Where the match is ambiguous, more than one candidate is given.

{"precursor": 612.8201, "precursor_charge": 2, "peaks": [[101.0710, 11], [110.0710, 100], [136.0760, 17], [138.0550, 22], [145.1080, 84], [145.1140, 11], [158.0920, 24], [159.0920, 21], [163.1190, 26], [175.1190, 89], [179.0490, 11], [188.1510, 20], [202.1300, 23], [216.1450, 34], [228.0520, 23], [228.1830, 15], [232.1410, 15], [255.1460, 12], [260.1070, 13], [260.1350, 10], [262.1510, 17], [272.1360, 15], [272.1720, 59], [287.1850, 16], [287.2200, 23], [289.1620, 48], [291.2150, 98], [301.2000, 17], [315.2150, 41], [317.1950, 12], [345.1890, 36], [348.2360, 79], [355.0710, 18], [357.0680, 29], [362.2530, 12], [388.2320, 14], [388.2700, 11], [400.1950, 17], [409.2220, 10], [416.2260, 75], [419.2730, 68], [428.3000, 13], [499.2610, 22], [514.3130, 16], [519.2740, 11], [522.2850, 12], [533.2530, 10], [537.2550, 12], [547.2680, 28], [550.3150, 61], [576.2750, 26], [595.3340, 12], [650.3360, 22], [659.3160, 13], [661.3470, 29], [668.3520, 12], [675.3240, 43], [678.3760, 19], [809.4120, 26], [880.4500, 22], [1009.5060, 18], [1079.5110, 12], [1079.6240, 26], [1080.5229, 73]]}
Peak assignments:
101.0710 immonium Q
145.1080 intact tag
188.1510 a1
216.1450 b1
260.1070 internal MAG
291.2150 y1
317.1950 a2
345.1890 b2
348.2360 y2
388.2320 a3
416.2260 b3
419.2730 y3
519.2740 a4
547.2680 b4
550.3150 y4
661.3470 y5-NH3
675.3240 b5
678.3760 y5
809.4120 y6
880.4500 y7
Matches:
1. (itraq4)-AEAMQMAGK(itraq4) [confident, 99%]
Modifications: an iTRAQ 4-plex tag on the N-terminus and an iTRAQ 4-plex tag on K9
Monoisotopic mass: 1223.6246 Da
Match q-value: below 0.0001
Source protein: Dihydroxyacetone phosphate acyltransferase (Gnpat, P98192)
Species: Mus musculus
Order not fixed by the main ion series: none

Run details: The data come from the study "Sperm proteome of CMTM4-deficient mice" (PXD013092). organism=Mus musculus. Conditions of this sample: material: sperm; itraq mix: Cmtm4 knockout and wild type. Proteins were subjected to digestion with trypsin. Data acquired on Q Exactive.